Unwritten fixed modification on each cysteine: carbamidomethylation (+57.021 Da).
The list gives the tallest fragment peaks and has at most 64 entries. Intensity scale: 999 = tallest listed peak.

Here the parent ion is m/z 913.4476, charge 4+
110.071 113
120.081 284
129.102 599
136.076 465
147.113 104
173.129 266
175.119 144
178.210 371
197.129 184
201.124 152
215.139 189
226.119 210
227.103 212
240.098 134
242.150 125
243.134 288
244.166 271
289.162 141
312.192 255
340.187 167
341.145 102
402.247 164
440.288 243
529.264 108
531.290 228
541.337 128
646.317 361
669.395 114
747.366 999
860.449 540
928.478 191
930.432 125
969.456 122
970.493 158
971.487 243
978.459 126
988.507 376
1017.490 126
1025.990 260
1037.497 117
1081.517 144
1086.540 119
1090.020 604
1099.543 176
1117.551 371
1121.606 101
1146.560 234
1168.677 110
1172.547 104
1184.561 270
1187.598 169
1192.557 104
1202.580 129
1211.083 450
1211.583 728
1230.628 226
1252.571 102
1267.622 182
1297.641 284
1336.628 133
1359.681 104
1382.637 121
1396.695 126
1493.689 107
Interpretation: KELAVQSGN[Deamidated]GTYSDADRGSIQIEIEQLTDEINR (0.99)
PTMs: deamidation on N9 | Elemental formula: C152H248N44O60 | Precursor mass error: -2.6 ppm | Precursor neutral mass: 3649.761 Da
Fragment matches: Imm-Y at 136.08; int. SI-CO at 173.13; y1 at 175.12; int. LT-H2O at 197.13; int. SI at 201.12; int. LT at 215.14; int. IQ at 242.15; int. EL at 243.13; y2 at 289.16; y3 at 402.25; y4 at 531.29; b5 at 541.34; y5 at 646.32; b6 at 669.40; y6 at 747.37; y7 at 860.45; b9 at 928.48; b19++ at 969.46; y8-H2O at 970.49; y8-NH3 at 971.49; y8 at 988.51; b20++ at 1025.99; y28+++ at 1037.50; b11 at 1086.54; b21++ at 1090.02; y9-H2O at 1099.54; y9 at 1117.55; b22++ at 1146.56; b23-NH3++ at 1202.58; b23++ at 1211.08; b23++ M+1 at 1211.58; y10 at 1230.63; b24++ at 1267.62; y11 at 1359.68

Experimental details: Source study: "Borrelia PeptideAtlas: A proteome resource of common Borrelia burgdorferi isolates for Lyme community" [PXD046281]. The biological material was derived from Borreliella burgdorferi. Sample conditions: run type: fraction series; strain: B31-5A4; extract: total proteome, high pH reversed-phase fractionation; fraction: fraction 13.